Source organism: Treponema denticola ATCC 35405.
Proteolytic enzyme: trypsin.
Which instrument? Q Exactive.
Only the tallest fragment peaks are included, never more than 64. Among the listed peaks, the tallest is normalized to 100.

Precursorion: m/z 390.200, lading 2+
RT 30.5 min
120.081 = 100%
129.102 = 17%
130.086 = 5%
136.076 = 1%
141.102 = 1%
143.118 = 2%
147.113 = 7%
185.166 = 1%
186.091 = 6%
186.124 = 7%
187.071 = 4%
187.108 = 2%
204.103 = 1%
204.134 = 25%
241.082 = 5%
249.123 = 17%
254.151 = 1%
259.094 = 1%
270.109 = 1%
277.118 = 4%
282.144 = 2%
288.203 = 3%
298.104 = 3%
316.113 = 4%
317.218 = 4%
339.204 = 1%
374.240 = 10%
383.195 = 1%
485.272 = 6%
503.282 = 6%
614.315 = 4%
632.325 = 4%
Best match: FEEGLGK
Est. probability: 99%
Monoisotopic mass: 778.3861 Da; Share of listed intensity explained: 91%; Backbone bonds with an ion: 6 of 6; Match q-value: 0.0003; Protein: Pathogen-specific surface antigen, putative (TDE_1511, Q73MJ7); Order not shown by the fragments: none
Fragment assignments: {"120.08": "immonium F", "129.10": "y1-H2O", "130.09": "y1-NH3", "147.11": "y1", "186.12": "y2-H2O", "187.07": "int(EG)", "187.11": "y2-NH3", "204.13": "y2", "241.08": "int(EE-H2O)", "249.12": "a2", "259.09": "int(EE)", "277.12": "b2", "298.10": "int(EEG-H2O)", "316.11": "int(EEG)", "317.22": "y3", "374.24": "y4", "485.27": "y5-H2O", "503.28": "y5", "614.32": "y6-H2O", "632.33": "y6"}